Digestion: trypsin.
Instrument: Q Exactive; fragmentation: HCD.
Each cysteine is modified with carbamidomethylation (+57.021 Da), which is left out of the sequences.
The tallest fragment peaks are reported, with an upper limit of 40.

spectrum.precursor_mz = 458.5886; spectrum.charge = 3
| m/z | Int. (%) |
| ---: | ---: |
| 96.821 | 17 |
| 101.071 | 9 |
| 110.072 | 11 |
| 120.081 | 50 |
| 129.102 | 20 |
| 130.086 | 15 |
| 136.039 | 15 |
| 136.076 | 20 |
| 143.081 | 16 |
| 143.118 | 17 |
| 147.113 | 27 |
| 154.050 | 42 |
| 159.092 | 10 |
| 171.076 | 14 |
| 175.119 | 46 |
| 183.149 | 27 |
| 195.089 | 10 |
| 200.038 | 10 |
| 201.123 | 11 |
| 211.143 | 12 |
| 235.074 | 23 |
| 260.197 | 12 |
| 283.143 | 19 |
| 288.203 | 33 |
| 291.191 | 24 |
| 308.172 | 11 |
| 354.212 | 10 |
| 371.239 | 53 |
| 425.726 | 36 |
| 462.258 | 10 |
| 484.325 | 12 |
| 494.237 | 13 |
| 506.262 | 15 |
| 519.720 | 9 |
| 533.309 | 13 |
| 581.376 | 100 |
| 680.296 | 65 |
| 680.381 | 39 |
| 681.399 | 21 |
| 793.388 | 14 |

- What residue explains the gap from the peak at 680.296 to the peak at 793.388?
  The peaks are 113.092 apart, matching leucine or isoleucine (L/I) with residue mass 113.084.

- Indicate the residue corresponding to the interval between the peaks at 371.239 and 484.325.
  The spacing comes out at 113.086. That corresponds to leucine or isoleucine (L/I), residue mass 113.084.

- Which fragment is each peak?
    110.072 Imm-H
  175.119 y1
  183.149 internal-LP-CO
  195.089 b2
  211.143 internal-LP
  283.143 b6++
  291.191 y5++
  308.172 b3
  354.212 y3-NH3
  371.239 y3
  484.325 y4
  494.237 b5
  581.376 y5
  680.296 b7
  793.388 b8

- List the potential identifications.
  {"HGLADADLPLPVR": "99%"}

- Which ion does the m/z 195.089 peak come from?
  m/z 195.089 corresponds to b2, i.e. the first 2 residues (HG), charge 1+.